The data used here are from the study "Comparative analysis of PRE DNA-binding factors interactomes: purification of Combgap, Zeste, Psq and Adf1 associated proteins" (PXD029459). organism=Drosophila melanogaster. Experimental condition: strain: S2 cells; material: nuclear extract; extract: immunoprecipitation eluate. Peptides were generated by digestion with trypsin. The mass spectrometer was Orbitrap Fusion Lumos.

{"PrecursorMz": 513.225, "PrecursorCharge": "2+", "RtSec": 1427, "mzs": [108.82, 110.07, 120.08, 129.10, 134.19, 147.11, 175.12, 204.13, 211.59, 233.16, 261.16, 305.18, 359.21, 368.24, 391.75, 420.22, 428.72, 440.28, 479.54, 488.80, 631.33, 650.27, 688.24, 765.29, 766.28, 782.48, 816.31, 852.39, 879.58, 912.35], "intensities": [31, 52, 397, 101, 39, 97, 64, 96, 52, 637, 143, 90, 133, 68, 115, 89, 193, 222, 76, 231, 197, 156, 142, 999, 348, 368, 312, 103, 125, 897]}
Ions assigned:
- y1 +K, 147.11
- y2 +G, 204.13
- y3 +T, 305.18
- y4 +D, 420.22
- y6 +DD, 650.27
- y7 +D, 765.29
- y8 +F, 912.35
- b2 +LF, 261.16
- a2, 233.16
- immonium F, 120.08
Peptide candidates: {"LFDDDDTGK": "very high, 99%"}
Elemental formula: C43H64N10O19 | Intensity explained: 55% | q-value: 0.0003 | Neutral mass: 1024.435 Da | Order not shown by the fragments: none